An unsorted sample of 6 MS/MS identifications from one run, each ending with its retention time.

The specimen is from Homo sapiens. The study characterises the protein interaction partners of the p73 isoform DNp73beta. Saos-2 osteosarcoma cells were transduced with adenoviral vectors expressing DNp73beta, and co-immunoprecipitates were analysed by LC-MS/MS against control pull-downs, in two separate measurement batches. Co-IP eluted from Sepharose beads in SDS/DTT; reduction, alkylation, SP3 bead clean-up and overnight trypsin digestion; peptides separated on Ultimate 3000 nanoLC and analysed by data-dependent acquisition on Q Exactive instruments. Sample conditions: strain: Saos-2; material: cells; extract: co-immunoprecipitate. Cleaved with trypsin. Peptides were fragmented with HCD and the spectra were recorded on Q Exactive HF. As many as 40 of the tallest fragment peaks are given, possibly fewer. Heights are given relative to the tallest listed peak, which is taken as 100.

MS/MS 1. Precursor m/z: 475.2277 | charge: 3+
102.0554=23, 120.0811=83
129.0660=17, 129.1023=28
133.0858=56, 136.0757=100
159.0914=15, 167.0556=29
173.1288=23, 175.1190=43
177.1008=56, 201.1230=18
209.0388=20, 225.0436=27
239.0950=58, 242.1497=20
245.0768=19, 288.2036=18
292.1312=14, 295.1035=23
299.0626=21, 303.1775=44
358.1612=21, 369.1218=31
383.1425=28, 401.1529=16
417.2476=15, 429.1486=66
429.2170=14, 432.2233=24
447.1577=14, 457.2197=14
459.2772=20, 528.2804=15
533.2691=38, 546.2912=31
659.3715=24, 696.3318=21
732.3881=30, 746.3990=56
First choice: EDLLQEYTEQR (almost certain, 99%)
Assignments:
102.0554=23 "a1+", 120.0811=83 "?"
129.0660=17 "?", 129.1023=28 "?"
133.0858=56 "?", 136.0757=100 "imm Y"
159.0914=15 "?", 167.0556=29 "?"
173.1288=23 "?", 175.1190=43 "y1+"
177.1008=56 "?", 201.1230=18 "?"
209.0388=20 "?", 225.0436=27 "?"
239.0950=58 "?", 242.1497=20 "?"
245.0768=19 "b2+", 288.2036=18 "?"
292.1312=14 "?", 295.1035=23 "?"
299.0626=21 "?", 303.1775=44 "y2+"
358.1612=21 "b3+", 369.1218=31 "?"
383.1425=28 "?", 401.1529=16 "?"
417.2476=15 "?", 429.1486=66 "?"
429.2170=14 "?", 432.2233=24 "y3+"
447.1577=14 "?", 457.2197=14 "?"
459.2772=20 "?", 528.2804=15 "?"
533.2691=38 "y4+", 546.2912=31 "?"
659.3715=24 "?", 696.3318=21 "y5+"
732.3881=30 "?", 746.3990=56 "?"
Probably co-isolated: GFSLEELR, charge 2, m/z 475.75; its peaks: y2+ = 288.2036, b3+ = 292.1312, y3+ = 417.2476, y4+ = 546.2912, y5+ = 659.3715
tR = 60.3 min

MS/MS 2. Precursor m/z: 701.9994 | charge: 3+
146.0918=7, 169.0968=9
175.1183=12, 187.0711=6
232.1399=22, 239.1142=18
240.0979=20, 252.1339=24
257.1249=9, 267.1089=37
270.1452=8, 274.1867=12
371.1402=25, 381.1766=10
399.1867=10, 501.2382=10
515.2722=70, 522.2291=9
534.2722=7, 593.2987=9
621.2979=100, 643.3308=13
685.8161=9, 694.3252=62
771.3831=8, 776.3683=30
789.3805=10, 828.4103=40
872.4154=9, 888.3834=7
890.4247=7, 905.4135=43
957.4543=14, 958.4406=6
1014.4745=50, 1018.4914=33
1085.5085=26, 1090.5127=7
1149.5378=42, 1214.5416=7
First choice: HEPSAVPATEAGEGQQPWGR (almost certain, 99%)
Assignments:
146.0918=7 "?", 169.0968=9 "internal PA"
175.1183=12 "y1+", 187.0711=6 "internal GE"
232.1399=22 "y2+", 239.1142=18 "a2+"
240.0979=20 "?", 252.1339=24 "internal PAT-H2O"
257.1249=9 "internal QQ", 267.1089=37 "b2+"
270.1452=8 "internal PAT", 274.1867=12 "?"
371.1402=25 "?", 381.1766=10 "?"
399.1867=10 "internal PATE", 501.2382=10 "b10-H2O++"
515.2722=70 "y4+", 522.2291=9 "b5+"
534.2722=7 "?", 593.2987=9 "a6+"
621.2979=100 "b6+", 643.3308=13 "y5+"
685.8161=9 "?", 694.3252=62 "?"
771.3831=8 "y6+", 776.3683=30 "?"
789.3805=10 "b8+", 828.4103=40 "y7+"
872.4154=9 "b9-H2O+", 888.3834=7 "?"
890.4247=7 "b9+", 905.4135=43 "?"
957.4543=14 "y8+", 958.4406=6 "?"
1014.4745=50 "y9+", 1018.4914=33 "?"
1085.5085=26 "y10+", 1090.5127=7 "b11+"
1149.5378=42 "?", 1214.5416=7 "y11+"
tR = 43.8 min

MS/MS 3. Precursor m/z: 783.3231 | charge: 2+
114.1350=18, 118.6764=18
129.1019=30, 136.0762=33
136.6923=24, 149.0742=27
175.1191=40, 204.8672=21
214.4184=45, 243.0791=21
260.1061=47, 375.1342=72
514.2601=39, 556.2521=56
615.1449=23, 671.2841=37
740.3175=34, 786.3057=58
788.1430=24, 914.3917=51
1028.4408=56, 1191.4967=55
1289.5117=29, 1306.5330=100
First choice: MQDYNKDDMSYR (almost certain, 99%)
Assignments:
114.1350=18 "?", 118.6764=18 "?"
129.1019=30 "?", 136.0762=33 "imm Y"
136.6923=24 "?", 149.0742=27 "?"
175.1191=40 "y1+", 204.8672=21 "?"
214.4184=45 "?", 243.0791=21 "b2-NH3+"
260.1061=47 "b2+", 375.1342=72 "b3+"
514.2601=39 "?", 556.2521=56 "y4+"
615.1449=23 "?", 671.2841=37 "y5+"
740.3175=34 "?", 786.3057=58 "y6+"
788.1430=24 "?", 914.3917=51 "y7+"
1028.4408=56 "y8+", 1191.4967=55 "y9+"
1289.5117=29 "y10-NH3+", 1306.5330=100 "y10+"
tR = 32.2 min

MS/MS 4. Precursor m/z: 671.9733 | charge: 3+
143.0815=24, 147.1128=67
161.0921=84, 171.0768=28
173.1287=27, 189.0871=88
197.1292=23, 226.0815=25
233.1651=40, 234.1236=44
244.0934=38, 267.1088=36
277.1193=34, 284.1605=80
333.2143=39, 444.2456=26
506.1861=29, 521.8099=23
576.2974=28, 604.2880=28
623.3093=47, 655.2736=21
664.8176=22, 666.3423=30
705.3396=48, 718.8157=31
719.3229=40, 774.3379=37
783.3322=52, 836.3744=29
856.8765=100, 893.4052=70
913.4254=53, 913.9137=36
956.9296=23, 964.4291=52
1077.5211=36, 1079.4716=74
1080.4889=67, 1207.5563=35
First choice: TSLFENDKDAGMENESVK (almost certain, 99%)
Assignments:
143.0815=24 "?", 147.1128=67 "y1+"
161.0921=84 "a2+", 171.0768=28 "b2-H2O+"
173.1287=27 "?", 189.0871=88 "b2+"
197.1292=23 "?", 226.0815=25 "internal EN-H2O"
233.1651=40 "?", 234.1236=44 "?"
244.0934=38 "internal EN", 267.1088=36 "?"
277.1193=34 "internal FE", 284.1605=80 "b3-H2O+"
333.2143=39 "y3+", 444.2456=26 "y4-H2O+"
506.1861=29 "internal FEND", 521.8099=23 "?"
576.2974=28 "y5+", 604.2880=28 "y11++"
623.3093=47 "?", 655.2736=21 "?"
664.8176=22 "?", 666.3423=30 "?"
705.3396=48 "y6+", 718.8157=31 "y13++"
719.3229=40 "y13++ iso1", 774.3379=37 "y14-H2O++"
783.3322=52 "y14++", 836.3744=29 "y7+"
856.8765=100 "y15++", 893.4052=70 "y8+"
913.4254=53 "y16++", 913.9137=36 "?"
956.9296=23 "y17++", 964.4291=52 "y9+"
1077.5211=36 "?", 1079.4716=74 "y10+"
1080.4889=67 "?", 1207.5563=35 "y11+"
tR = 48.3 min

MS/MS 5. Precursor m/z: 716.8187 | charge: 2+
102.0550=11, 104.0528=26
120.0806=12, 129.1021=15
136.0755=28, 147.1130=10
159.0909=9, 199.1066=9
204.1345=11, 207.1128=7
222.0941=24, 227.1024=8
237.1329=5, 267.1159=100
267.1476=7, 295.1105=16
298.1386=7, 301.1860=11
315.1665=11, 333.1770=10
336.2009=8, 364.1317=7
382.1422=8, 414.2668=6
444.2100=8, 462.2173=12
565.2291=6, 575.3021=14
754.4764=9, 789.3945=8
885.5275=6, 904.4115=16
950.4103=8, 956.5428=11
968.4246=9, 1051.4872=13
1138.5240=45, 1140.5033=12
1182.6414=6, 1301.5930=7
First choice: MYSFDDVLEEGK (almost certain, 99%)
Assignments:
102.0550=11 "imm E", 104.0528=26 "imm M"
120.0806=12 "imm F", 129.1021=15 "y1-H2O+"
136.0755=28 "imm Y", 147.1130=10 "y1+"
159.0909=9 "?", 199.1066=9 "?"
204.1345=11 "y2+", 207.1128=7 "?"
222.0941=24 "?", 227.1024=8 "?"
237.1329=5 "?", 267.1159=100 "a2+"
267.1476=7 "?", 295.1105=16 "b2+"
298.1386=7 "?", 301.1860=11 "?"
315.1665=11 "y3-H2O+", 333.1770=10 "y3+"
336.2009=8 "?", 364.1317=7 "b3-H2O+"
382.1422=8 "b3+", 414.2668=6 "?"
444.2100=8 "y4-H2O+", 462.2173=12 "y4+"
565.2291=6 "?", 575.3021=14 "y5+"
754.4764=9 "?", 789.3945=8 "y7+"
885.5275=6 "?", 904.4115=16 "y8+"
950.4103=8 "?", 956.5428=11 "?"
968.4246=9 "?", 1051.4872=13 "y9+"
1138.5240=45 "y10+", 1140.5033=12 "?"
1182.6414=6 "?", 1301.5930=7 "y11+"
tR = 70.0 min

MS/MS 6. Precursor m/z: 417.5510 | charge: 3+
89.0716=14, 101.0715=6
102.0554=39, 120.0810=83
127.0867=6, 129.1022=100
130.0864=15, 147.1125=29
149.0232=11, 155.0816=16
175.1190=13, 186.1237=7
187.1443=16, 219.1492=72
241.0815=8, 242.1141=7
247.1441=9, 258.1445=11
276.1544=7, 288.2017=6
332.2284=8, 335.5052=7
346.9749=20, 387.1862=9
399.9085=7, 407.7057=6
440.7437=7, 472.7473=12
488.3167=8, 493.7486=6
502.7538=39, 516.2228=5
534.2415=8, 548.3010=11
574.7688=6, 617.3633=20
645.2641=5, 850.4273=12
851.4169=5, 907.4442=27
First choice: FVPGSSQSEGKK (almost certain, 99%)
Assignments:
89.0716=14 "?", 101.0715=6 "imm Q"
102.0554=39 "imm E", 120.0810=83 "imm F"
127.0867=6 "internal PG-CO", 129.1022=100 "y1-H2O+"
130.0864=15 "y1-NH3+", 147.1125=29 "y1+"
149.0232=11 "?", 155.0816=16 "internal PG"
175.1190=13 "?", 186.1237=7 "internal GK"
187.1443=16 "?", 219.1492=72 "a2+"
241.0815=8 "?", 242.1141=7 "internal PGS"
247.1441=9 "b2+", 258.1445=11 "?"
276.1544=7 "?", 288.2017=6 "?"
332.2284=8 "y3+", 335.5052=7 "y10+++"
346.9749=20 "?", 387.1862=9 "?"
399.9085=7 "?", 407.7057=6 "?"
440.7437=7 "?", 472.7473=12 "?"
488.3167=8 "?", 493.7486=6 "y10-H2O++"
502.7538=39 "y10++", 516.2228=5 "?"
534.2415=8 "?", 548.3010=11 "y5+"
574.7688=6 "?", 617.3633=20 "?"
645.2641=5 "?", 850.4273=12 "y8+"
851.4169=5 "?", 907.4442=27 "y9+"
tR = 17.2 min